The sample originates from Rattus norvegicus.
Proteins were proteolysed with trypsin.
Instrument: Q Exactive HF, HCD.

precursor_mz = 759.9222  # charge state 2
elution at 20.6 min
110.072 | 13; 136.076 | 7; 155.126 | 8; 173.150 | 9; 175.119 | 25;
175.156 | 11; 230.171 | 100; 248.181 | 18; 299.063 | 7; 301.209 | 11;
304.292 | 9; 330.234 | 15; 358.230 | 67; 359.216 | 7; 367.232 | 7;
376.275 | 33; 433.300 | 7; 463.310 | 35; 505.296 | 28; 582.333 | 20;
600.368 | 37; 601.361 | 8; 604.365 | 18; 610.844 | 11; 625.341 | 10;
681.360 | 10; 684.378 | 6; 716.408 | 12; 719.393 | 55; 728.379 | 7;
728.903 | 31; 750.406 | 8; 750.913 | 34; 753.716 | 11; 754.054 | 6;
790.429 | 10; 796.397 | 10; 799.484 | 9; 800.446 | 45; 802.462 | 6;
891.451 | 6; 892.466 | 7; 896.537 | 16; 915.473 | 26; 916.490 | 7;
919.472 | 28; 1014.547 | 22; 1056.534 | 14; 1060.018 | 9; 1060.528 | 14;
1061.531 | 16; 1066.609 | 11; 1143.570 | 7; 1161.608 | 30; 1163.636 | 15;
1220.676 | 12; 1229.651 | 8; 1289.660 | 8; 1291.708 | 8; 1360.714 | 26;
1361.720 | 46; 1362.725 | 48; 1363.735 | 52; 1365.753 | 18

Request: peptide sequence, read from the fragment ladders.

The precursor, m/z 759.9222 with charge state 2+, has neutral mass 1517.830 Da.

From the C-terminus, the y series, with water plus one proton (19.018) as its origin:
y1 376.275: +357.257 = K(+229.16)
y2 463.310: +87.035 = S
y3 600.368: +137.058 = H
y5 800.446: +200.078 = possibly A + E
y6 915.473: +115.027 = D
y7 1014.547: +99.074 = V
y8 1161.608: +147.061 = F
Step from the last y ion to MH+: 357.23 = Q with the terminal +229.16

From the N-terminus, the b series, with one proton (1.007) as its origin:
b1 358.230: +357.223 = Q with the terminal +229.16
b2 505.296: +147.066 = F
b3 604.365: +99.069 = V
b4 719.393: +115.028 = D
b5 790.429: +71.036 = A
b6 919.472: +129.043 = E
b7 1056.534: +137.062 = H
b8 1143.570: +87.036 = S
From the final b ion to the full peptide (MH+, water subtracted): 357.26 = K(+229.16)

The match is the peptide [+229.1629]-QFVDAEHSK[+229.1629]. Its calculated mass is 1517.824 Da.

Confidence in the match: 99%
Interpreted peaks: immonium H 110.07 | intact tag 230.17 | a1+ 330.23 | b1+ 358.23 | y1+ 376.28 | y2+ 463.31 | b2+ 505.30 | y3+ 600.37 | b3+ 604.37 | b4+ 719.39 | parent-H2O++ 750.91 | b5+ 790.43 | y5+ 800.45 | y6+ 915.47 | b6+ 919.47 | y7+ 1014.55 | b7+ 1056.53 | b8+ 1143.57 | y8+ 1161.61